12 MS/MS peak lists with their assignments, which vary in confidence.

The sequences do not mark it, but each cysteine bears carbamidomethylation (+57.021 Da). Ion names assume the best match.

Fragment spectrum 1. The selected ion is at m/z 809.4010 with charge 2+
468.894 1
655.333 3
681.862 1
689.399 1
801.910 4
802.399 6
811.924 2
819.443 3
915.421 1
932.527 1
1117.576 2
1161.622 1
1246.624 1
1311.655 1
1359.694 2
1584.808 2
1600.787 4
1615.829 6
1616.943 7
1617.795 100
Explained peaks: 655.333 y5, 802.399 y6 +F, 1117.576 y8 +TK[hydroxyisobutyryl], 1246.624 y9 +E, 1359.694 y10 +L, 1617.795 precursor
Call: EELETK[hydroxyisobutyryl]FGHWQK (0.40)

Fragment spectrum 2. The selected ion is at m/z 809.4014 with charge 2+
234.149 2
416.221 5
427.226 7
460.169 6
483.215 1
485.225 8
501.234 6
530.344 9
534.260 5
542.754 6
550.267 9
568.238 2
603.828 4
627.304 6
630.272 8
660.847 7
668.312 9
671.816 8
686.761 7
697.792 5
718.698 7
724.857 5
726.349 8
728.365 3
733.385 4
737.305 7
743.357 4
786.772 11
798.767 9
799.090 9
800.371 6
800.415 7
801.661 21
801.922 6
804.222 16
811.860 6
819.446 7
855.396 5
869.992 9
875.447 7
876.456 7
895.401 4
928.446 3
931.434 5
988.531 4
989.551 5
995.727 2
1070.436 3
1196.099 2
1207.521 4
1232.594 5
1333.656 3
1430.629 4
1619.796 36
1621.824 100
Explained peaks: 875.447 y7, 988.531 y8 +L, 1232.594 y10 +DE, 1333.656 y11 +T, 501.234 b5, 630.272 b6 +E, 743.357 b7 +L, 800.371 b8 +G, 928.446 b9 +Q, 800.415 y6-H2O, 483.215 b5-H2O, 627.304 b11-H2O²⁺, 876.456 y7 13C
Call: GLNTDELGQK[hydroxyisobutyryl]EEAK (0.20); or GLNTDELGQKEEAK[hydroxyisobutyryl] (0.15)

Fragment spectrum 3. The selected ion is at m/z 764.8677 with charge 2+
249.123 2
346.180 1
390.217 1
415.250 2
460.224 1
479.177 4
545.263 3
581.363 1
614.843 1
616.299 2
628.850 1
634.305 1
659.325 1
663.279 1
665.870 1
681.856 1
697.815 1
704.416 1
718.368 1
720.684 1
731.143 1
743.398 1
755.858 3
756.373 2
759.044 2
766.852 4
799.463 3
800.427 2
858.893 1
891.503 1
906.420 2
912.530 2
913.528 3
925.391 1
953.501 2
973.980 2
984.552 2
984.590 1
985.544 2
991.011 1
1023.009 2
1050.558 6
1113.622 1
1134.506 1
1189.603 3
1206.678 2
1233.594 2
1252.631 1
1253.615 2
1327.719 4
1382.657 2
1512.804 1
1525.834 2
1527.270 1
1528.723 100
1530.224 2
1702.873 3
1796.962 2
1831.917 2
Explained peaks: 390.217 y3 +WGK, 953.501 y7, 1050.558 y8 +P, 1252.631 y10 +DS, 479.177 b4, 925.391 b8, 249.123 a2, 755.858 precursor-H2O²⁺, 1528.723 precursor
Call: FEDSPSYVK[hydroxyisobutyryl]WGK (0.25); or FEDSPSYVKWGK[hydroxyisobutyryl] (0.15)

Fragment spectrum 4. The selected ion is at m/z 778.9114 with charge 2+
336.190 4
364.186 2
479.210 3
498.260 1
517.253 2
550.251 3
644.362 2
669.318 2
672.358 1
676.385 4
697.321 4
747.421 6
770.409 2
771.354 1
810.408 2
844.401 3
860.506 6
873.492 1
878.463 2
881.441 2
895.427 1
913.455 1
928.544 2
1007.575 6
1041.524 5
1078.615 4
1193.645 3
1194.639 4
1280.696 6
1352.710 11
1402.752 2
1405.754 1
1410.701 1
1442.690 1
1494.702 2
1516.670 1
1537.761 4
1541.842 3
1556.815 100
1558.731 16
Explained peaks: 676.385 y6, 747.421 y7 +A, 860.506 y8 +L, 1007.575 y9 +F, 1078.615 y10 +A, 1193.645 y11 +D, 364.186 b2 +K[Lactyl]Y, 479.210 b3 +D, 550.251 b4 +A, 697.321 b5 +F, 810.408 b6 +L, 881.441 b7 +A, 1410.701 b12, 336.190 a2, 669.318 a5, 770.409 precursor-NH3²⁺, 1556.815 precursor, 1194.639 y11 13C
Call: K[Lactyl]YDAFLASESLIK (0.90)
Modifications: lactylation on K1
Calculated mass: 1555.8134 Da
Explained intensity: 70%
From protein: Large ribosomal subunit protein uL1 (Rpl10a, P53026)

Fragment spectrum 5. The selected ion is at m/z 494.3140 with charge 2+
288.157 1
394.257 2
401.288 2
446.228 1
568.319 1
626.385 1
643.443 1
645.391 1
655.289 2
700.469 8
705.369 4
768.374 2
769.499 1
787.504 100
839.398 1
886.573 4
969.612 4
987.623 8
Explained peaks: 700.469 y6, 787.504 y7 +S, 394.257 y7²⁺, 886.573 y8 +V, 288.157 b3 +TVS, 769.499 y7-H2O, 987.623 precursor
Call: TVSSLIIVR (0.40); or TVVSVLK[hydroxyisobutyryl]R (0.15)

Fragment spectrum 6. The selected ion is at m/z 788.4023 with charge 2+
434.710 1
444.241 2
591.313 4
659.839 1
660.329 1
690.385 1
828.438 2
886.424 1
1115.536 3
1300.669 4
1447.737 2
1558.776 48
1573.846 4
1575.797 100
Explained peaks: 444.241 y4, 591.313 y5 +F, 690.385 y6 +V, 1447.737 y11, 886.424 b6, 1300.669 b10, 434.710 b6-H2O²⁺, 1115.536 b8-NH3, 1575.797 precursor
Call: QFMK[hydroxyisobutyryl]QHVFPAEK (0.35)

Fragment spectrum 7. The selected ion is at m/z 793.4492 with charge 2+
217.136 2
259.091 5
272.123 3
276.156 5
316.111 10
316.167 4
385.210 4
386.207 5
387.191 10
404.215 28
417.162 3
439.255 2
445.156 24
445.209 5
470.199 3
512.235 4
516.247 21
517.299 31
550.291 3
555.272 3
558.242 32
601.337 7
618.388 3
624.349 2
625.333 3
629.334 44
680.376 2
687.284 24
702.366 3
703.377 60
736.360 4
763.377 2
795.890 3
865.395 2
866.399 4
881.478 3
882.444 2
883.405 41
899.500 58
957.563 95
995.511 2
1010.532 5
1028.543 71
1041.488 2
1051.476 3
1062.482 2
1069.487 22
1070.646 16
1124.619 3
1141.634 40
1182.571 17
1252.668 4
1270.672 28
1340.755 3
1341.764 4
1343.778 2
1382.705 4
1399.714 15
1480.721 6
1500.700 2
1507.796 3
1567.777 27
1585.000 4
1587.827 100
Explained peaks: 618.388 y5, 957.563 y8 +PEL, 1070.646 y9 +I, 1341.764 y12 +AEA, 316.167 b3 +MIA, 445.209 b4 +E, 516.247 b5 +A, 629.334 b6 +I, 217.136 a2, 601.337 a6, 272.123 AEA internal, 385.210 IAEA internal
Call: MIAEAIPELKASIK[Lactyl] (0.35)

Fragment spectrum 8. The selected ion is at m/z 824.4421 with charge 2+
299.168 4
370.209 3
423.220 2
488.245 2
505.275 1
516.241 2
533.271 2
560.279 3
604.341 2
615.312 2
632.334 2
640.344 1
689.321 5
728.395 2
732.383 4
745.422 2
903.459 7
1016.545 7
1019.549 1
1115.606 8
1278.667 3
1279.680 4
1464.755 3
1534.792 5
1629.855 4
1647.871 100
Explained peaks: 423.220 y3 +FEK, 560.279 y4 +H, 689.321 y5 +E, 903.459 y6 +K[hydroxyisobutyryl], 1016.545 y7 +I, 1115.606 y8 +V, 1278.667 y9 +Y, 732.383 y11²⁺ +NA, 1534.792 y12 +A, 299.168 b3 +IAN, 370.209 b4 +A, 533.271 b5 +Y, 632.334 b6 +V, 745.422 b7 +I, 516.241 b5-NH3, 615.312 b6-NH3, 728.395 b7-NH3, 505.275 a5, 604.341 a6, 1647.871 precursor
Call: IANAYVIK[hydroxyisobutyryl]EHFEK (0.90)
Modifications: hydroxyisobutyrylation on K8
Calculated mass: 1646.8668 Da
Explained intensity: 91%
From protein: Regulator of microtubule dynamics protein 1 (Rmdn1, Q9DCV4)

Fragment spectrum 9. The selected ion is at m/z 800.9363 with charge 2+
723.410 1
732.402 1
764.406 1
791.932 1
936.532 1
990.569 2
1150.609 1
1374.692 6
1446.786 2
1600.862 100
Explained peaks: 764.406 y7, 990.569 y9 +LL, 1150.609 y10 +C, 1374.692 y12 +SH, 936.532 b8, 723.410 b13²⁺, 791.932 precursor-H2O²⁺, 1600.862 precursor
Call: LLSHCLLVTLASHH (0.90)
Modifications: only the fixed ones
Calculated mass: 1599.8555 Da
Explained intensity: 97%

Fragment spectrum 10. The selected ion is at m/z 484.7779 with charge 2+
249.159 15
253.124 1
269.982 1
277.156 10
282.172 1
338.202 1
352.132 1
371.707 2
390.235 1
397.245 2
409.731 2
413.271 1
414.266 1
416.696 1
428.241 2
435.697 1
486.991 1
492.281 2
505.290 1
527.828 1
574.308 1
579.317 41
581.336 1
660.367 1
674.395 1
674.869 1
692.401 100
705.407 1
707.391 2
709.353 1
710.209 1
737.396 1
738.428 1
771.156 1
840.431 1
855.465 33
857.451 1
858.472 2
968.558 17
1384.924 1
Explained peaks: 492.281 y3 +K[hydroxyisobutyryl]MK, 579.317 y4 +S, 692.401 y5 +I, 855.465 y6 +Y, 428.241 y6²⁺, 277.156 b2 +LY, 390.235 b3 +I, 674.395 y5-H2O, 249.159 a2
Call: LYISK[hydroxyisobutyryl]MK (0.75); or LYISKMK[hydroxyisobutyryl] (0.15)

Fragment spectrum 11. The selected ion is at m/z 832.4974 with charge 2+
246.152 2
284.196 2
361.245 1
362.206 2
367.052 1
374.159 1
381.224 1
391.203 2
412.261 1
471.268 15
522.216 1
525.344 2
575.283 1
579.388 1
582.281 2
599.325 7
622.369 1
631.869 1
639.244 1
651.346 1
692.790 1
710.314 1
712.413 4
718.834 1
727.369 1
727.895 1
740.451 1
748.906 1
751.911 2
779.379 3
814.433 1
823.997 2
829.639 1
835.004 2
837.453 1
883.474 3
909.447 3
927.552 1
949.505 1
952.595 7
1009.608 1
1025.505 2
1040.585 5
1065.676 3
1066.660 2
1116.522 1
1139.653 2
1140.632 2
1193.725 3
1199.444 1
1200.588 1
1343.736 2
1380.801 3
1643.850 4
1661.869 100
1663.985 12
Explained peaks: 246.152 y2 +AR, 471.268 y4 +PQ, 599.325 y5 +Q, 712.413 y6 +L, 1040.585 y8 +NK[hydroxyisobutyryl], 1139.653 y9 +V, 1380.801 y11 +QL, 284.196 b3 +AIV, 412.261 b4 +Q, 525.344 b5 +L, 952.595 b8 +VNK[hydroxyisobutyryl], 1065.676 b9 +L, 1193.725 b10 +Q, 823.997 precursor-NH3²⁺, 1663.985 precursor
Call: AIVQLVNK[hydroxyisobutyryl]LQPQAR (0.90)
Modifications: hydroxyisobutyrylation on K8
Calculated mass: 1662.9781 Da
Explained intensity: 30%
From protein: Platelet-activating factor acetylhydrolase IB subunit alpha1 (Pafah1b3, Q61205)

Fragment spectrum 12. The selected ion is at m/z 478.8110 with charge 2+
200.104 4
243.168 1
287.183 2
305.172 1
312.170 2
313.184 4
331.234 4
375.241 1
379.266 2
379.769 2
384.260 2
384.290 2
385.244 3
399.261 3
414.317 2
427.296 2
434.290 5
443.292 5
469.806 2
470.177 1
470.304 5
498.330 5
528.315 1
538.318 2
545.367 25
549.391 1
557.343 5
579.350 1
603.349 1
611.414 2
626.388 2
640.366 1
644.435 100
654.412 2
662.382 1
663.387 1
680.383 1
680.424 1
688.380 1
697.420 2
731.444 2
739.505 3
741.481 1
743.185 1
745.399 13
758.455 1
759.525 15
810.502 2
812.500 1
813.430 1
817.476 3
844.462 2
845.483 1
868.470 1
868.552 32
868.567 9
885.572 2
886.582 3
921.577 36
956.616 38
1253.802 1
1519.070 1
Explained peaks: 331.234 y3 +ALK, 545.367 y4 +K[hydroxyisobutyryl], 644.435 y5 +V, 379.266 y6²⁺ +I, 885.572 y7 +Q, 443.292 y7²⁺, 200.104 b2 +AQ, 313.184 b3 +I, 626.388 b5 +VK[hydroxyisobutyryl], 697.420 b6 +A, 810.502 b7 +L, 243.168 y2-NH3, 868.552 y7-NH3, 469.806 precursor-H2O²⁺, 470.304 precursor-NH3²⁺, 956.616 precursor, 385.244 VK[hydroxyisobutyryl]A internal, 399.261 K[hydroxyisobutyryl]AL internal, 498.330 IVK[hydroxyisobutyryl]A internal
Call: AQIVK[hydroxyisobutyryl]ALK (0.90)
Modifications: hydroxyisobutyrylation on K5
Calculated mass: 955.6066 Da
Explained intensity: 62%
From protein: DnaJ heat shock protein family (Hsp40) member C13 (Dnajc13, D4AFX7)

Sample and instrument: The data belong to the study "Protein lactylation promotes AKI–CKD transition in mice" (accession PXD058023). organism=Mus musculus. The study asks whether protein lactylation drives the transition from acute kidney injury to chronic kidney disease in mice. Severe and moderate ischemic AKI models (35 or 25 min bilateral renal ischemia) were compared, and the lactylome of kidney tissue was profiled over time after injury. Digestion protease: trypsin. Measurements were performed with timsTOF Pro as the instrument. Where isotope peaks gave a fragment's charge, it was converted to its singly charged m/z.